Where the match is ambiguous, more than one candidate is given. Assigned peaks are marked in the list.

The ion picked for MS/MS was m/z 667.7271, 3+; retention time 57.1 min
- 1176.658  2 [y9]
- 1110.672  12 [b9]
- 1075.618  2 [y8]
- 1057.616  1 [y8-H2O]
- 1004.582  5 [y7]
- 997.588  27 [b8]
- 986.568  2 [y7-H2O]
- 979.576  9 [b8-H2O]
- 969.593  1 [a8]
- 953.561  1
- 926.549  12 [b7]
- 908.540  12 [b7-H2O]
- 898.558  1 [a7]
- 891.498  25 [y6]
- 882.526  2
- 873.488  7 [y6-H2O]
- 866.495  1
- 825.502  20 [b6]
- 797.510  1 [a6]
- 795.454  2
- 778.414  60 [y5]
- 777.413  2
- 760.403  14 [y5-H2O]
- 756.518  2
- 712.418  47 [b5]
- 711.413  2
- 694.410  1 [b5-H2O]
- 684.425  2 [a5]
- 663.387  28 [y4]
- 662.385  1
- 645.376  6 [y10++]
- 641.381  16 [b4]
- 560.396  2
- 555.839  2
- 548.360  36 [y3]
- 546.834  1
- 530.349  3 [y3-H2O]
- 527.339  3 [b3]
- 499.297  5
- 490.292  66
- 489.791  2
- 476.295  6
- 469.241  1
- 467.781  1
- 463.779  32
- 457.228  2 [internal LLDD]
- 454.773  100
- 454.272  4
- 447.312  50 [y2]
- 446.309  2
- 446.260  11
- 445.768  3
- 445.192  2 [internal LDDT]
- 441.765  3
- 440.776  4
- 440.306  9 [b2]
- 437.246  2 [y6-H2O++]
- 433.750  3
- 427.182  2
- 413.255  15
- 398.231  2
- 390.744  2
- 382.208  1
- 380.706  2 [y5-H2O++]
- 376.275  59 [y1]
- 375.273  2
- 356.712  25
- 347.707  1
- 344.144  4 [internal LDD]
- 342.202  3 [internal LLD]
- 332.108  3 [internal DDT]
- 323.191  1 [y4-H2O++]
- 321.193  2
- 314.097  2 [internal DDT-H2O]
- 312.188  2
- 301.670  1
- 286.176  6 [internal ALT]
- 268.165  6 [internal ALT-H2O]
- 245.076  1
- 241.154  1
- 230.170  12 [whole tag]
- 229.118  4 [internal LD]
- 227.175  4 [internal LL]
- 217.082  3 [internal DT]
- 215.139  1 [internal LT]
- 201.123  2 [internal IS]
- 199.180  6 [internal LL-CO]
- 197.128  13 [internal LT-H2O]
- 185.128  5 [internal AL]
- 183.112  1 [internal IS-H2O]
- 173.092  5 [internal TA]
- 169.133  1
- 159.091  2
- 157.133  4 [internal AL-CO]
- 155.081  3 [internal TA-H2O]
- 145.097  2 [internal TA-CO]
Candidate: (+229.16)-PISNALTALLDDTAK(+229.16)
Confidence in the match: confident
Next best: none found
Modified residues: a TMT 6/10/11-plex tag on the N-terminus and a TMT 6/10/11-plex tag on K15
Molecular formula: C83[13C]8H155N19[15N]2O28
Calculated monoisotopic mass: 2000.1560 Da
Precursor error: +1.8 ppm
Intensity explained: 64%
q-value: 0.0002
Precursor neutral mass: 2000.159 Da

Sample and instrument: Sample organism: Oceanidesulfovibrio marinus. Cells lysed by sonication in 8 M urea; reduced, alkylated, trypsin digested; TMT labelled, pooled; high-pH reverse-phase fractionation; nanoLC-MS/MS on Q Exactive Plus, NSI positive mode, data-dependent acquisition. Experimental condition: run type: fraction series; strain: CS1; material: cells. Protease used: trypsin. Instrument = Q Exactive Plus; fragmentation = HCD.